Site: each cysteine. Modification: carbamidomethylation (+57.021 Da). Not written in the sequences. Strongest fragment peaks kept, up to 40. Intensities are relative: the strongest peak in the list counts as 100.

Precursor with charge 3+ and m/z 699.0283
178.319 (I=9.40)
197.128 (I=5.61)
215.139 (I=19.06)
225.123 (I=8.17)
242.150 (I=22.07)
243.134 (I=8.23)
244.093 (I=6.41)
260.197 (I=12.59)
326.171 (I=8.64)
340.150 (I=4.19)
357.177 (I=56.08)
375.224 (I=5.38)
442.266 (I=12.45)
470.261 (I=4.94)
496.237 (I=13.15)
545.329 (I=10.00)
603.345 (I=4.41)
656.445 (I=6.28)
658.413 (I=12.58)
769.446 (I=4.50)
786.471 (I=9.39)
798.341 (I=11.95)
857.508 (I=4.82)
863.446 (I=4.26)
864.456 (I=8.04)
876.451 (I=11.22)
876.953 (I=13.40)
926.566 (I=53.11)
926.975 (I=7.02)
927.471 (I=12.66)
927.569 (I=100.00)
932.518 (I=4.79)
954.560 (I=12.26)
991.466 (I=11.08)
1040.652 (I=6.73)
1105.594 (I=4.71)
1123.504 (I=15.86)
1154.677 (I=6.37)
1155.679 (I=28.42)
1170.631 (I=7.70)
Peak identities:
  260.197 y2 +IK
  375.224 y3 +D
  545.329 y5 +AV
  658.413 y6 +L
  786.471 y7 +Q
  857.508 y8 +A
  954.560 y9 +P
  1170.631 y11 +TD
  876.451 y16^2+
  926.975 y17^2+ +T
  243.134 b2 +EL
  769.446 y7-17
  225.123 b2-18
  326.171 b3-18
  1123.504 b10-18
  215.139 a2
  876.953 y16^2+ isotope
  927.471 y17^2+ isotope
Proposed peptides:
#1 ELTPAEHFTDPAQLAVDIK | very high
Mods: none
Precursor mass error: -0.1 ppm
Matched intensity: 32%
Neutral mass: 2094.063 Da
Stretches of unproven order: E1-L2, P4-F8, T9-D10, A15-V16, I18-K19

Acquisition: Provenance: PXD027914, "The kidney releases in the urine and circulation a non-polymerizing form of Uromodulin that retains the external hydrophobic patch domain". Conditions of this sample: organism: Homo sapiens; method: Orbitrap Fusion Lumos, trypsin digest, EThcD. The proteins were cleaved with trypsin. MS2 fragmentation method: HCD.